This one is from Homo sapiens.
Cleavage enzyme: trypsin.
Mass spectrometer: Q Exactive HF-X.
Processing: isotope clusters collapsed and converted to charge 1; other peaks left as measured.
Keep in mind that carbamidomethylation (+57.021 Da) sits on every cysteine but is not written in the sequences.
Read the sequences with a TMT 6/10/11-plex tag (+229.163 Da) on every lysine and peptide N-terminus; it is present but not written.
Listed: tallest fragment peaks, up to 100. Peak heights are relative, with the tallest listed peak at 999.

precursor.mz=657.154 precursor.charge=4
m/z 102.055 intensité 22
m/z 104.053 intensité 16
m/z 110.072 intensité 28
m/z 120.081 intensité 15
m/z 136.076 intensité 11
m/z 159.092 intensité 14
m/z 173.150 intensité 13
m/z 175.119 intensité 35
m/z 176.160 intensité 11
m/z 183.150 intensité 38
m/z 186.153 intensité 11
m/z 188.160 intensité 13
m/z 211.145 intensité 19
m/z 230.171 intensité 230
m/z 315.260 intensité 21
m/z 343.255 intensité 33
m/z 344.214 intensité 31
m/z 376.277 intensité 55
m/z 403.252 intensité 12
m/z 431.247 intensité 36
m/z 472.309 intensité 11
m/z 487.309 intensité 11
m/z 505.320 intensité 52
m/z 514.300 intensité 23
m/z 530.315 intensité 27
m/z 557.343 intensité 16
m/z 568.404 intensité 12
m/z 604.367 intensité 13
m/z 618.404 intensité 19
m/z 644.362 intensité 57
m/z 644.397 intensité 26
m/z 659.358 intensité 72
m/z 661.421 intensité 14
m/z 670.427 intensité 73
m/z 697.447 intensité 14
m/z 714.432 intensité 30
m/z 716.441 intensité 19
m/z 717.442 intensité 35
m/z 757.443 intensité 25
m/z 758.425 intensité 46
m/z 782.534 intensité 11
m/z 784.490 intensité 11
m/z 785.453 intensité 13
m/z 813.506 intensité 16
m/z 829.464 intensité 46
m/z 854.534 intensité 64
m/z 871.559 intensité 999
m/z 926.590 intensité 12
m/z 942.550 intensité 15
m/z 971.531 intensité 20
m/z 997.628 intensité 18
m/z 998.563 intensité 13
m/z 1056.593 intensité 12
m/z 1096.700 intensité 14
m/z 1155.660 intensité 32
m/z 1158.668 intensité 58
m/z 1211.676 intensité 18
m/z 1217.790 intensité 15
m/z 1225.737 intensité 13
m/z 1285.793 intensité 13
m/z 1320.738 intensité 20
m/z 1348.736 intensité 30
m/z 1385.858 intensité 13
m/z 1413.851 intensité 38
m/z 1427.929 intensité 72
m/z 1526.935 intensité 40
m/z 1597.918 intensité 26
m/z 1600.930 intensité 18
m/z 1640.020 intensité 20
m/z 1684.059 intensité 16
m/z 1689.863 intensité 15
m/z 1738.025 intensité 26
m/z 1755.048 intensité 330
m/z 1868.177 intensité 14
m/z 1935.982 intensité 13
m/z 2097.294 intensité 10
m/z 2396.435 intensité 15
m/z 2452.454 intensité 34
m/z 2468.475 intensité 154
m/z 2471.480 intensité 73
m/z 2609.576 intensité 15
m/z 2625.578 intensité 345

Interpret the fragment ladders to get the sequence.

The neutral mass of the precursor (m/z 657.154, 4+) is 2624.587 Da.

y ladder as read from the C-terminus, with water plus a proton (19.018) as the base:
y1 376.277: +357.259 = K(+229.16)
y2 505.320: +129.043 = E
y3 661.421: +156.101 = R
y5 871.559: +210.138 = a gap that may be L/I + P (this step gives no order)
y 1684.059: +812.500 = residues left unassigned
y 1868.177: +184.118 = a gap that may be A + L/I (this step gives no order)
Remaining mass between the last y ion and MH+: 757.42 = residues left unassigned

With a proton (1.007) as the starting point, the b ladder from the N-terminus reads:
b1 344.214: +343.207 = N with the terminal +229.16
b2 431.247: +87.033 = S
b3 530.315: +99.068 = V
b4 659.358: +129.043 = E
b5 758.425: +99.067 = V
b6 829.464: +71.039 = A
b7 942.550: +113.086 = L/I
b8 1056.593: +114.043 = N
b9 1413.851: +357.258 = K(+229.16)
b10 1526.935: +113.084 = L/I
b11 1640.020: +113.085 = L/I
b12 1755.048: +115.028 = D

These steps get as far as NSVEVALNKLLD[210.138 Da]REK, leaving the gaps open. Mass does not tell L from I, so L stands for either.

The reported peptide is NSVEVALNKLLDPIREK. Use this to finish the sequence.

- PI: calculated 210.137, observed 210.138
Peptide mass: 2624.583 Da (calculated).

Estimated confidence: 0.99
Explained peaks:
imm. E 102.055
PI-CO internal 183.150
PI internal 211.145
intact tag 230.171
b1+ 344.214
y1+ 376.277
a2+ 403.252
b2+ 431.247
NK internal 472.309
y2-H2O+ 487.309
y2+ 505.320
b3+ 530.315
y3-NH3+ 644.397
b4+ 659.358
y3+ 661.421
b5+ 758.425
b6+ 829.464
y5-NH3+ 854.534
y5+ 871.559
b7+ 942.550
b8+ 1056.593
a9+ 1385.858
b9+ 1413.851
b10+ 1526.935
b11+ 1640.020
y10+ 1684.059
b12-NH3+ 1738.025
b12+ 1755.048
y12+ 1868.177